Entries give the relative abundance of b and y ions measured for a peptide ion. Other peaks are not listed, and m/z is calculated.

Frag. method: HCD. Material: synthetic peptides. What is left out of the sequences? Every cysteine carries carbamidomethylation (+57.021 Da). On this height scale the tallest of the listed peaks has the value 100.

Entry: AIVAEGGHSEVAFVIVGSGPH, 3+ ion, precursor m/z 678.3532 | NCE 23
156.077 25 y1
185.128 21 b2
253.130 16 y2
284.197 8 b3
310.151 14 y3
333.682 6 y7²⁺
355.234 3 b4
383.216 6 y8²⁺
397.183 17 y4
454.204 100 y5
456.751 6 y9²⁺
476.230 4 b10²⁺
484.277 3 b5
525.764 24 b11²⁺
553.273 77 y6
561.283 51 b12²⁺
634.817 69 b13²⁺
649.841 2 y13²⁺
666.357 89 y7
684.351 80 b14²⁺
740.893 26 b15²⁺
765.425 28 y8
775.392 11 y16²⁺
790.428 4 b16²⁺
839.913 8 y17²⁺
875.431 31 y18²⁺
912.494 16 y9
924.966 50 y19²⁺
939.491 3 b20²⁺
951.453 10 b10
983.531 6 y10
1050.521 13 b11
1121.559 41 b12
1268.627 24 b13
1367.695 14 b14

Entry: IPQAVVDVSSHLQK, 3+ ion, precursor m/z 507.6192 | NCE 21
147.113 5 y1
211.144 13 b2
306.677 3 y5²⁺
339.203 5 b3
350.193 5 y6²⁺
399.727 31 y7²⁺
457.241 13 y8²⁺
506.775 13 y9²⁺
509.308 8 b5
525.314 5 y4
556.309 5 y10²⁺
567.301 5 b11²⁺
591.828 21 y11²⁺
612.346 8 y5
623.843 5 b12²⁺
655.857 44 y12²⁺
687.872 10 b13²⁺
699.378 18 y6
704.383 100 y13²⁺
723.404 26 b7
798.447 3 y7
822.472 5 b8
913.474 5 y8
1012.542 3 y9

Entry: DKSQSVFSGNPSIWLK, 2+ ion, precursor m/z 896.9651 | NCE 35
147.113 44 y1
244.129 51 b2
260.197 50 y2
331.161 30 b3
446.276 100 y3
459.220 17 b4
525.746 3 b10²⁺
546.252 11 b5
559.360 15 y4
574.273 4 b11²⁺
617.789 2 b12²⁺
645.320 14 b6
646.392 4 y5
743.445 72 y6
767.370 2 b14²⁺
792.389 7 b7
823.912 2 b15²⁺
839.452 3 y15²⁺
857.488 7 y7
879.421 6 b8
914.509 22 y8
936.442 6 b9
1001.541 34 y9
1050.485 21 b10
1148.610 46 y10
1234.570 5 b12
1247.678 13 y11
1334.710 18 y12
1347.654 7 b13

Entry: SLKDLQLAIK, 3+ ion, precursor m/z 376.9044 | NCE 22
147.113 49 y1
201.123 28 b2
222.663 7 y4²⁺
260.197 24 y2
279.168 3 b5²⁺
331.234 55 y3
343.198 23 b6²⁺
343.234 2 y6²⁺
399.740 3 b7²⁺
444.245 20 b4
444.318 100 y4
464.795 83 y8²⁺
521.337 24 y9²⁺
557.329 31 b5
572.377 7 y5
685.388 33 b6
800.488 11 y7
869.509 3 b8

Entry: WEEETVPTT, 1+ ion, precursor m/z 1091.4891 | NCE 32
221.113 11 y2
316.129 100 b2
318.166 67 y3
417.234 11 y4
445.172 83 b3
574.214 26 b4
675.262 19 b5
774.330 17 b6

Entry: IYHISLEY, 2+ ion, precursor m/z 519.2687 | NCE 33
182.081 100 y1
307.668 2 b5²⁺
311.124 2 y2
414.214 78 b3
527.298 23 b4
614.330 34 b5
624.324 1 y5
727.414 15 b6
856.456 15 b7

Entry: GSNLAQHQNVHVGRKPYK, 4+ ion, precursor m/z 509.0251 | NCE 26
145.061 12 b2
147.113 2 y1
259.104 9 b3
372.188 5 b4
443.225 1 b5
488.272 12 y12³⁺
492.791 5 y8²⁺
500.259 26 b14³⁺
530.959 9 y13³⁺
542.325 1 y9²⁺
542.957 3 b15³⁺
554.638 100 y14³⁺
592.332 55 y15³⁺
599.346 4 y10²⁺
629.663 2 b17³⁺
630.347 91 y16³⁺
659.357 2 y17³⁺
663.375 5 y11²⁺
731.905 14 y12²⁺
748.446 3 y6
795.934 5 y13²⁺
831.453 8 y14²⁺
847.515 2 y7

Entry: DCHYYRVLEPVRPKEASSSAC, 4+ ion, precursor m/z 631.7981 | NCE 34
179.048 100 y1
250.086 15 y2
276.065 3 b2
413.124 7 b3
448.179 7 b6²⁺
497.714 6 b7²⁺
554.256 5 b8²⁺
576.187 2 b4
618.777 10 b9²⁺
672.004 2 b16³⁺
701.014 2 b17³⁺
709.341 1 y13²⁺
730.025 2 b18³⁺
750.376 1 y19³⁺
759.036 2 b19³⁺
782.715 1 b20³⁺
794.888 1 b12²⁺
1007.502 1 b16²⁺

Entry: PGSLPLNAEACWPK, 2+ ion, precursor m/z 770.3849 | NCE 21
155.081 4 b2
242.114 14 b3
244.166 22 y2
355.198 57 b4
430.245 6 y3
452.250 3 b5
565.334 5 b6
590.276 3 y4
593.290 17 y10²⁺
649.832 12 y11²⁺
661.313 7 y5
679.377 4 b7
693.348 3 y12²⁺
721.858 2 y13²⁺
750.414 3 b8
790.355 11 y6
861.392 10 y7
879.457 4 b9
950.494 2 b10
975.435 10 y8
1088.519 4 y9
1110.525 3 b11
1185.572 100 y10
1296.604 9 b12
1298.656 3 y11
1385.688 2 y12
1442.710 1 y13